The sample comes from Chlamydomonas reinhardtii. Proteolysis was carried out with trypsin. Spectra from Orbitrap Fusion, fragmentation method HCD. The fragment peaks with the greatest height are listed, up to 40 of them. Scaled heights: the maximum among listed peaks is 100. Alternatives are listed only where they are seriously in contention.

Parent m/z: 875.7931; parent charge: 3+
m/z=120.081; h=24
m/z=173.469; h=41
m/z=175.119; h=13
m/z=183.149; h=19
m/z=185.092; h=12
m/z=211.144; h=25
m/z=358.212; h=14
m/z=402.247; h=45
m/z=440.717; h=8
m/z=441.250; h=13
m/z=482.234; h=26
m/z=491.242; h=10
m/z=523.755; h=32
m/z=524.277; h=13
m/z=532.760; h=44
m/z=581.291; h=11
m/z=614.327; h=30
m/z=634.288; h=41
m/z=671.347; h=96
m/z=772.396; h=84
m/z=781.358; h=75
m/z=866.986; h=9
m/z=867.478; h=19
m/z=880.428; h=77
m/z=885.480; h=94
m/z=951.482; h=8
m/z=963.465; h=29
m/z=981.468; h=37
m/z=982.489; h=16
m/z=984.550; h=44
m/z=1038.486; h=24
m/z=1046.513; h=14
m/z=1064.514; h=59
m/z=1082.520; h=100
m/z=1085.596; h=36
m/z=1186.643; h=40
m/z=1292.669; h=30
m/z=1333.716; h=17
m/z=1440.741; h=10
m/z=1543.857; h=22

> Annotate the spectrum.
| m/z | ion |
|---|---|
| 175.119 | y1 |
| 402.247 | y4 |
| 614.327 | y6 |
| 671.347 | y7 |
| 772.396 | y8 |
| 885.480 | y9 |
| 984.550 | y10 |
| 1085.596 | y11 |
| 1186.643 | y12 |
| 1333.716 | y13 |
| 1543.857 | y15 |
| 634.288 | b4 |
| 781.358 | b5 |
| 880.428 | b6 |
| 981.468 | b7 |
| 1082.520 | b8 |
| 1292.669 | b10 |
| 867.478 | y9-18 |
| 963.465 | b7-18 |
| 1064.514 | b8-18 |
| 183.149 | internal-PL-28 |
| 211.144 | internal-PL |
| 358.212 | internal-PLF |
| 120.081 | immonium F |

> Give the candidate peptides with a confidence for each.
(tmt)-SSDDFVTTPLFTTVLTGPDGVAR (prob. 99%)

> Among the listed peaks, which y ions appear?
y1, y4, y6, y7, y8, y9, y10, y11, y12, y13 and y15.

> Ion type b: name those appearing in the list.
b4, b5, b6, b7, b8 and b10.

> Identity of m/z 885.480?
m/z 885.480 is labelled y9, which refers to the last 9 residues (LTGPDGVAR), charge 1+.

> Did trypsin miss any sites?
Count: 0.